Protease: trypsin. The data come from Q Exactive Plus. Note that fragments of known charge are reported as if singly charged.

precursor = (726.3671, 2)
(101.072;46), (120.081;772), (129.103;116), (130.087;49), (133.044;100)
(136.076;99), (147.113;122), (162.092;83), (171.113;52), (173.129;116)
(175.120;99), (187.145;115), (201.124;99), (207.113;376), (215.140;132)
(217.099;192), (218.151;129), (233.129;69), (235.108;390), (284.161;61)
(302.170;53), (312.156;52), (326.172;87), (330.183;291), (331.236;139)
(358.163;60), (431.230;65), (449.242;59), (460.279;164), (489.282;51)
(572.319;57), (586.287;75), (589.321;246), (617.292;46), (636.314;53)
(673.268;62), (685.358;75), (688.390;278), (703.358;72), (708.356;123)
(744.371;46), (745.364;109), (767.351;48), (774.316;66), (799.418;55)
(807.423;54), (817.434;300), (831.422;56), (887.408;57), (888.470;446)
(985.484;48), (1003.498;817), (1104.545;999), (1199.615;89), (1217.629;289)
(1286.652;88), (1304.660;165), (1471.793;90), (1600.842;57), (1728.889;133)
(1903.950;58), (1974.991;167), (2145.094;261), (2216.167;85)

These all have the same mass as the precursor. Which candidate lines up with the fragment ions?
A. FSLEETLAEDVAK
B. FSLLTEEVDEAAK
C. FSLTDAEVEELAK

Result: C, FSLTDAEVEELAK.

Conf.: very high, 99%
Fragment ions: 120.081: immonium F | 129.103: y1-H2O | 130.087: y1-NH3 | 147.113: y1 | 187.145: internal LT-CO | 201.124: y2-NH3 | 207.113: a2 | 215.140: internal LT | 217.099: b2-H2O | 218.151: y2 | 235.108: b2 | 284.161: internal SLT-H2O | 302.170: internal SLT | 330.183: b3-H2O | 331.236: y3 | 358.163: internal EVE | 431.230: b4-H2O | 449.242: b4 | 460.279: y4 | 589.321: y5 | 617.292: b6-H2O | 688.390: y6 | 799.418: y7-H2O | 817.434: y7 | 888.470: y8 | 985.484: y9-H2O | 1003.498: y9 | 1104.545: y10 | 1199.615: y11-H2O | 1217.629: y11 | 1286.652: y12-H2O | 1304.660: y12